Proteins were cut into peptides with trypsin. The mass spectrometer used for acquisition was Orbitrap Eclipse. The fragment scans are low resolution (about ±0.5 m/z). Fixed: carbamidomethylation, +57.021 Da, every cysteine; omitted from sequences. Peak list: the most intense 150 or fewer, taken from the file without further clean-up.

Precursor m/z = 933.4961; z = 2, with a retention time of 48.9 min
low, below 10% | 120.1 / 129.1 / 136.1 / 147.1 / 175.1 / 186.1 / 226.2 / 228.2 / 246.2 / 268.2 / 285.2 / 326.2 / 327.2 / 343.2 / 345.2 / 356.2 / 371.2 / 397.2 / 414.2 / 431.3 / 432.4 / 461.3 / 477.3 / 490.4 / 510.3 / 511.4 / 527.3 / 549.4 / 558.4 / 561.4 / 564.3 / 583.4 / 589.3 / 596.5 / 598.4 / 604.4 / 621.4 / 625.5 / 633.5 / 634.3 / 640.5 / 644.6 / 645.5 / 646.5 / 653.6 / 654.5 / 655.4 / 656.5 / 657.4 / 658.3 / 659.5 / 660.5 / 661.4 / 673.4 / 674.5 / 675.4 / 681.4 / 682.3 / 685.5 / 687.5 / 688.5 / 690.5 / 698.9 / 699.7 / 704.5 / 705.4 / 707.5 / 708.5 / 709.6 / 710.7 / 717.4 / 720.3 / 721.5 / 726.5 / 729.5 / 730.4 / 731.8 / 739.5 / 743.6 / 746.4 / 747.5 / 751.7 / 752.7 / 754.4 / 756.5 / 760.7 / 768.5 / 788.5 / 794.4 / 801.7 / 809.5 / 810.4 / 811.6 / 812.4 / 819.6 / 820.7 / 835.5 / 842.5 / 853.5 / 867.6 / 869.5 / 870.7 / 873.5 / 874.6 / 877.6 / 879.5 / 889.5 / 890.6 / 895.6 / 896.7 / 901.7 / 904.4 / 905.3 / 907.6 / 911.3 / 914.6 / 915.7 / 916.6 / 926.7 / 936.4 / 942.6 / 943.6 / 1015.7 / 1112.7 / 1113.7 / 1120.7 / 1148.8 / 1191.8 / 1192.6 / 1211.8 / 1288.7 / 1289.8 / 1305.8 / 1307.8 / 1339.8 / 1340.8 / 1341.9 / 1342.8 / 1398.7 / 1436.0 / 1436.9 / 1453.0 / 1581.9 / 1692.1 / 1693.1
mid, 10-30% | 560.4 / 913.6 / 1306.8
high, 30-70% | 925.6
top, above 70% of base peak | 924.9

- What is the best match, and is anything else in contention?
  1. QRELQVGIPVADEAGQR, 0.99

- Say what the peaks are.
  y1 175.1, y4 431.3, y4 iso1 432.4, y5 560.4, y5 iso1 561.4, b7-NH3 794.4, b7 811.6, b7 iso1 812.4, y16 2+ 869.5, b8-NH3 907.6, precursor-H2O 2+ 924.9, y9 942.6, y9 iso1 943.6, y11 1112.7, y11 iso1 1113.7, b10 1120.7, y12 1211.8, b12 1306.8, b12 iso1 1307.8

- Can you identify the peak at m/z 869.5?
  What appears at m/z 869.5 is y16 2+, namely the last 16 residues (RELQVGIPVADEAGQR), charge 2+.

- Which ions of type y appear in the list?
  y1, y4, y5, y9, y11, y12 and y16.

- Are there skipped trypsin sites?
  No cut occurred after R2, so the count is 1.